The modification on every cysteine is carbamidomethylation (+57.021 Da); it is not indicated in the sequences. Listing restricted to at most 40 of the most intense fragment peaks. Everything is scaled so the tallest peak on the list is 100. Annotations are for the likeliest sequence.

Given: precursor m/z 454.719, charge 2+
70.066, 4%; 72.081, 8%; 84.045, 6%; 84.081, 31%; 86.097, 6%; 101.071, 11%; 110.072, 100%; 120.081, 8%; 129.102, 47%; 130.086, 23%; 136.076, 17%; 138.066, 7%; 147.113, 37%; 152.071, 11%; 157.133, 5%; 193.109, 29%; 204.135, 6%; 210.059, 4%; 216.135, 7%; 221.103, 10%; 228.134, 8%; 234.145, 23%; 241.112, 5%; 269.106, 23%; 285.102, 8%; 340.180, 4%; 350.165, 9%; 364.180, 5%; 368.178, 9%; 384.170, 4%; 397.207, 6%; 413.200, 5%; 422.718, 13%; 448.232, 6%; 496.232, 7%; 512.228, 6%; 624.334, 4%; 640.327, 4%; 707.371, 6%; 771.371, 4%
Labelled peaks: 147.113 = y1 +K, 234.145 = y2 +S, 397.207 = y3 +Y, 624.334 = y5 +VQ, 771.371 = y6 +M(+15.99), 285.102 = b2 +HM(+15.99), 384.170 = b3 +V, 512.228 = b4 +Q, 129.102 = y1-H2O, 130.086 = y1-NH3, 216.135 = y2-H2O, 707.371 = y6-CH4SO, 221.103 = b2-CH4SO, 448.232 = b4-CH4SO, 422.718 = p-CH4SO²⁺, 228.134 = internal VQ, 72.081 = imm(V), 84.045 = imm(Q-NH3), 84.081 = imm(K-NH3), 101.071 = imm(Q), 110.072 = imm(H), 136.076 = imm(Y)
Best match: HM(+15.99)VQYSK 99%
Elemental formula: C39H61N11O12S; Theoretical neutral mass: 907.4222 Da; Backbone bonds with an ion: 6 of 6; From protein: RNAi-Induced Longevity (ril-1, O17694); Protein positions: 90-96

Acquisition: Organisms in this study: Caenorhabditis elegans and Homo sapiens. Digestion of the proteins employed trypsin. Acquisition: HCD on Q Exactive HF.